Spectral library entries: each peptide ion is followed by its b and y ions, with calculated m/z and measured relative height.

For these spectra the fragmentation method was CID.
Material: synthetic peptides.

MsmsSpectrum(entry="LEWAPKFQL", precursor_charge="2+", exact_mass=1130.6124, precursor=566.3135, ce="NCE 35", peaks=[(243.1339, 397, "b2"), (260.1605, 15, "y2"), (268.1656, 1, "y4(2+)"), (316.6920, 8, "y5(2+)"), (352.2105, 2, "y6(2+)"), (407.2289, 18, "y3"), (429.2133, 263, "b3"), (436.7369, 75, "b7(2+)"), (445.2502, 440, "y7(2+)"), (500.2504, 915, "b4"), (500.7662, 915, "b8(2+)"), (509.7715, 30, "y8(2+)"), (535.3239, 37, "y4"), (597.3031, 24, "b5"), (632.3766, 1000, "y5"), (703.4138, 344, "y6"), (725.3981, 15, "b6"), (872.4665, 115, "b7"), (889.4930, 900, "y7"), (1000.5251, 144, "b8"), (1018.5356, 12, "y8")])

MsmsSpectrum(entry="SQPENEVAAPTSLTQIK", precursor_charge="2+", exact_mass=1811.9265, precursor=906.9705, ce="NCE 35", peaks=[(260.1969, 2, "y2"), (313.1506, 2, "b3"), (388.2554, 9, "y3"), (442.1932, 7, "b4"), (444.2635, 1, "y8(2+)"), (489.3031, 23, "y4"), (515.3006, 1, "y10(2+)"), (556.2361, 4, "b5"), (564.8348, 1, "y11(2+)"), (602.3872, 10, "y5"), (629.3561, 3, "y12(2+)"), (685.2787, 33, "b6"), (686.3776, 6, "y13(2+)"), (689.4192, 17, "y6"), (784.3472, 64, "b7"), (790.4669, 32, "y7"), (799.4252, 1000, "y15(2+)"), (855.3843, 84, "b8"), (863.4545, 8, "y16(2+)"), (887.5197, 429, "y8"), (926.4214, 98, "b9"), (958.5568, 230, "y9"), (1023.4742, 2, "b10"), (1029.5939, 220, "y10"), (1124.5219, 9, "b11"), (1128.6624, 105, "y11"), (1211.5538, 5, "b12"), (1257.7048, 25, "y12"), (1324.6379, 18, "b13"), (1371.7478, 22, "y13"), (1425.6857, 10, "b14"), (1500.7904, 6, "y14"), (1553.7441, 8, "b15"), (1597.8431, 31, "y15"), (1666.8282, 15, "b16")])

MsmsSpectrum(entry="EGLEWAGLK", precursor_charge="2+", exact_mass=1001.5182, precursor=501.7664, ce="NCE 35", peaks=[(147.1128, 38, "y1"), (187.0713, 19, "b2"), (260.1969, 44, "y2"), (300.1554, 22, "b3"), (317.2183, 383, "y3"), (352.1923, 17, "y6(2+)"), (388.2554, 625, "y4"), (408.7343, 108, "y7(2+)"), (429.1980, 46, "b4"), (437.2451, 7, "y8(2+)"), (574.3348, 1000, "y5"), (615.2773, 9, "b5"), (686.3144, 27, "b6"), (703.3774, 267, "y6"), (743.3359, 4, "b7"), (816.4614, 27, "y7"), (856.4199, 17, "b8"), (873.4828, 6, "y8")])